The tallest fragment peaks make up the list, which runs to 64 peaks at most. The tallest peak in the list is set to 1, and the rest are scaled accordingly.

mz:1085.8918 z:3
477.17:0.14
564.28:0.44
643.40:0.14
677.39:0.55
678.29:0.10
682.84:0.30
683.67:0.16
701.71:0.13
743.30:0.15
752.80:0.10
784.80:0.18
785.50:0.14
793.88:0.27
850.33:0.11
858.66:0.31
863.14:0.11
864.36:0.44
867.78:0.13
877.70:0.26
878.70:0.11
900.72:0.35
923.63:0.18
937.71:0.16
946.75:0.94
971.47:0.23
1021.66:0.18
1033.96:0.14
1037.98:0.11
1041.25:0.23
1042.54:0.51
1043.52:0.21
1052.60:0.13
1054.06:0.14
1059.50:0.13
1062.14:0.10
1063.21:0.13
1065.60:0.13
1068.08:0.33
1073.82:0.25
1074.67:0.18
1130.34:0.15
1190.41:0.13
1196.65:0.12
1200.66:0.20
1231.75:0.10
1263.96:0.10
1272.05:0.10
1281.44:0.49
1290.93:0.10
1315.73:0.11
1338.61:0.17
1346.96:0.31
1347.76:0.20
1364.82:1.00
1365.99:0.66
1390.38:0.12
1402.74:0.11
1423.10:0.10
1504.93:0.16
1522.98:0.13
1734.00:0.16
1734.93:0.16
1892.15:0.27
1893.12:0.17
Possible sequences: {"[+229.1629]-QGEVSK[+42.0106]AASADSTTEGTPADGFTVLSTK[+229.1629]": "almost certain, 99%"}
Modified residues: a TMT 6/10/11-plex tag on the N-terminus, acetylation on K6 and a TMT 6/10/11-plex tag on K28
Molecular formula: C133[13C]8H229N33[15N]2O52
Theoretical neutral mass: 3254.6560 Da
From protein: Core histone macro-H2A.1 (MACROH2A1, O75367)
Protein's organism: Homo sapiens
Observed mass: 3254.654 Da
Order taken from the database: Q1-V4, S9-A10, T13-E15, G16-T17, P18-A19, D20-F22, T23-V24, T27-K28
Identified fragments:
477.17:0.14 y2
564.28:0.44 y3
643.40:0.14 b4
677.39:0.55 y4
678.29:0.10 y4 iso1
682.84:0.30 y11 2+
683.67:0.16 n/a
701.71:0.13 n/a
743.30:0.15 n/a
752.80:0.10 n/a
784.80:0.18 n/a
785.50:0.14 n/a
793.88:0.27 b14-H2O 2+
850.33:0.11 n/a
858.66:0.31 b15-H2O 2+
863.14:0.11 n/a
864.36:0.44 n/a
867.78:0.13 b15 2+
877.70:0.26 y6
878.70:0.11 y6 iso1
900.72:0.35 b6
923.63:0.18 n/a
937.71:0.16 b17-H2O 2+
946.75:0.94 b17 2+
971.47:0.23 b7
1021.66:0.18 b19-H2O 2+
1033.96:0.14 n/a
1037.98:0.11 n/a
1041.25:0.23 n/a
1042.54:0.51 b8
1043.52:0.21 b8 iso1
1052.60:0.13 n/a
1054.06:0.14 n/a
1059.50:0.13 n/a
1062.14:0.10 n/a
1063.21:0.13 n/a
1065.60:0.13 n/a
1068.08:0.33 n/a
1073.82:0.25 n/a
1074.67:0.18 n/a
1130.34:0.15 n/a
1190.41:0.13 b22 2+
1196.65:0.12 y9
1200.66:0.20 b10
1231.75:0.10 b23-H2O 2+
1263.96:0.10 y23 2+
1272.05:0.10 n/a
1281.44:0.49 n/a
1290.93:0.10 n/a
1315.73:0.11 b11
1338.61:0.17 n/a
1346.96:0.31 b25 2+
1347.76:0.20 n/a
1364.82:1.00 y11
1365.99:0.66 y11 iso1
1390.38:0.12 b26 2+
1402.74:0.11 b12
1423.10:0.10 n/a
1504.93:0.16 y13-H2O
1522.98:0.13 y13
1734.00:0.16 b15
1734.93:0.16 b15 iso1
1892.15:0.27 n/a
1893.12:0.17 n/a

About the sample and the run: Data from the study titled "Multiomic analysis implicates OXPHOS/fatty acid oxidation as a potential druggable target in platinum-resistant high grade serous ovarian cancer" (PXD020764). Source organism: Homo sapiens. Experimental condition: material: cells; health: high grade serous ovarian cancer; extract: acetyl-lysine peptide enrichment (acetylome); multiplexed conditions: cell line pairs (platinum-sensitive and resistant), carboplatin 8 h, 24 h or vehicle, plus bridge channel. Protein digestion was performed with trypsin. Peptides were fragmented with CID and the spectra were recorded on Orbitrap Fusion. Low-resolution MS/MS; allow 0.5 m/z on fragment masses.